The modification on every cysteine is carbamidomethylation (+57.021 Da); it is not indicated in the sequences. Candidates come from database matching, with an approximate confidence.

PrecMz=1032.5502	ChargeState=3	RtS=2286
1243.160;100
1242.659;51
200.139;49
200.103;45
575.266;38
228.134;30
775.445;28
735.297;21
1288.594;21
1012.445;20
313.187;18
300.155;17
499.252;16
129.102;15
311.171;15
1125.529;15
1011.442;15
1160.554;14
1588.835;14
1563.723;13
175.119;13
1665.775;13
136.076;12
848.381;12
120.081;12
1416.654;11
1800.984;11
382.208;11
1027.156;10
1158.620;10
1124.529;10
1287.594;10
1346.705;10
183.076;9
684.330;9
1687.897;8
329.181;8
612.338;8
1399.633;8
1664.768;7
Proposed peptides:
1. AQIADLPAGSSGNILVELDEAQKPYLVQR, fairly confident, 90%
Modified residues: none
Elemental formula: C136H223N37O45
Calculated mass: 3094.6299 Da
Mass error: -0.4 ppm
Explained intensity: 49%
Bond coverage: 11 of 28
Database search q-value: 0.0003
Organism: Homo sapiens
Ions assigned: 136.076 = imm Y, 175.119 = y1, 183.076 = b2-NH3, 200.103 = b2, 300.155 = internal IAD, 313.187 = b3, 499.252 = b5, 612.338 = b6, 775.445 = y6, 1158.620 = y21++, 1242.659 = y23++, 1243.160 = y23++ isotope, 1346.705 = y11, 1588.835 = y13, 1687.897 = y14, 1800.984 = y15

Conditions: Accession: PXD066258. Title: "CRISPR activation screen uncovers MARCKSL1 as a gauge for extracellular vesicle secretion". organism=Homo sapiens. TurboID streptavidin pull-down gel bands; reduction, alkylation, in-gel trypsin digestion. Enzymatic digestion was performed using trypsin. Fragmented using HCD.